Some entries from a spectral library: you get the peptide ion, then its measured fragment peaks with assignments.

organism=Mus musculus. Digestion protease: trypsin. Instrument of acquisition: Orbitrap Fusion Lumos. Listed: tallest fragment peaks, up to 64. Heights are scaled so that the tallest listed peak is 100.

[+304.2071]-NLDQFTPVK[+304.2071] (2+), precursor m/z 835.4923
110.071 44
120.080 22 Imm-F
136.075 28
159.091 10
159.125 8
169.133 12 int(PV-CO)
175.118 24
176.159 8
181.587 11
197.128 11 int(PV)
212.103 10
225.465 8
230.169 69
232.176 18
240.133 7
248.193 14
267.108 9
272.250 9
305.214 62 intact tag
319.175 9
323.224 45
335.608 7
388.288 17
390.302 9
391.262 12 a1
392.243 11
418.298 13
419.256 52 b1
420.241 15
451.319 100 y1
468.279 8
491.278 7
492.321 16
493.291 7
496.935 7
504.345 13 a2
532.339 12 b2
550.389 12 y2
564.401 8
567.537 7
602.564 7
620.357 11
632.045 7
647.367 82 b3
647.440 68 y3
689.051 8
694.438 7
747.432 9 a4
748.412 10
748.486 14 y4
749.362 14
763.360 8
775.426 45 b4
813.474 11
838.391 7
894.497 20 a5
922.494 22 b5
979.517 9
1005.534 11 b6-H2O
1023.539 24 b6
1023.614 10 y6
1154.239 8
1256.376 8
1273.005 8
Confidence: firm

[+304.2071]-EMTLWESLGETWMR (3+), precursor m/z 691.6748
110.071 6
120.080 21
136.075 13
148.862 5
159.091 94 Imm-W
170.060 5
173.128 7
175.119 21 y1
187.086 11
199.071 4
213.086 6
230.170 17
288.118 5 int(GET)
288.134 6 int(TW)
289.132 10 y2-NH3
296.123 6
299.102 8
305.214 14 intact tag
306.159 6 y2
316.129 6 int(WE)
385.150 8
388.287 7
404.282 6
418.298 17
434.256 22 b1
451.319 63
475.211 5 y3-NH3
489.334 6
492.238 8 y3
546.356 8
564.402 6
565.296 27 b2
579.377 7
593.285 22 y4
598.387 15
622.318 7
638.348 7 a3
638.383 5
648.333 35 b3-H2O
660.398 5
666.344 78 b3
711.470 6
722.327 12 y5
733.436 5
735.401 6
751.431 12 a4
752.425 23
761.417 20 b4-H2O
779.348 85 y6
779.427 100 b4
789.441 7
799.505 6
892.431 20 y7
937.507 5 a5
961.450 5 y8-H2O
965.502 21 b5
979.462 53 y8
1090.493 10 y9-H2O
1094.547 6 b6
1108.504 26 y9
1163.568 11 b7-H2O
1222.748 5
1225.755 35
1294.582 9 y10
Confidence: firm

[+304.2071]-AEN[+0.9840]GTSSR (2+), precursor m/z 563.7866
110.071 9
112.087 5 Imm-R-NH3
115.086 3
116.070 2
120.081 7
149.045 5
158.092 11 y1-NH3
167.055 5
175.119 37 y1
179.090 2
230.170 9
245.124 5 y2-NH3
262.151 8 y2
276.166 9
305.214 6 intact tag
323.225 5
332.156 5 y3-NH3
348.256 3 a1
359.204 3
376.252 6 b1
379.828 2
418.993 3
439.797 3
449.872 3
450.178 2
451.320 3
457.807 11
463.226 3
476.003 4
489.242 8 y5-H2O
490.226 5 y5-NH3
505.295 6 b2
507.252 100 y5
523.305 4
533.752 6
541.772 4
545.758 4
554.783 5 parent-H2O 2+
576.274 9
604.269 7 y6-H2O
605.254 4 y6-NH3
620.321 16 b3
622.280 20 y6
672.343 2
673.326 2
677.342 6 b4
713.359 4
751.323 5 y7
760.381 3 b5-H2O
778.389 4 b5
897.404 7
949.413 3
951.421 5
952.427 9
954.427 11
966.433 13
967.431 15
969.440 27
970.443 27
971.446 69
1000.443 3
1062.556 4
1108.508 7
1514.713 7
Confidence: firm

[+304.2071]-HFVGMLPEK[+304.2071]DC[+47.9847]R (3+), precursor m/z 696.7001
110.071 20 Imm-H
120.080 34 Imm-F
136.075 28
158.092 8 y1-NH3
159.091 6
175.118 100 y1
181.587 8
221.640 7 b1 2+
230.170 32
232.176 6
248.193 5
249.159 9
277.154 7
305.214 31 intact tag
321.208 5
323.224 10
326.112 18 y2
330.710 7
344.708 6 b3 2+
388.288 12
389.214 5
392.246 12
393.224 6
406.261 7
414.278 19 a1
424.288 13
441.140 7 y3
442.273 67 b1
451.319 22
452.283 43
537.371 5
548.335 9 int(K[+304.2071]D)
561.346 11 a2
565.367 12
572.334 7
589.342 69 b2
597.309 5
617.306 7
636.315 43
660.414 5 a3
680.393 13
680.430 5
688.411 15 b3
724.381 6
745.431 78 b4
760.450 6
774.430 21 int(PEK[+304.2071]D)
799.378 18
836.338 11
848.478 15 a5
873.441 13 y4
876.471 24 b5
933.390 30
944.421 5
945.420 6
984.470 8 y5-H2O
989.555 8 b6
1017.466 5
1044.425 8
1099.537 37 y6
1168.538 19
1172.552 68
1173.683 5
1328.674 23
Confidence: good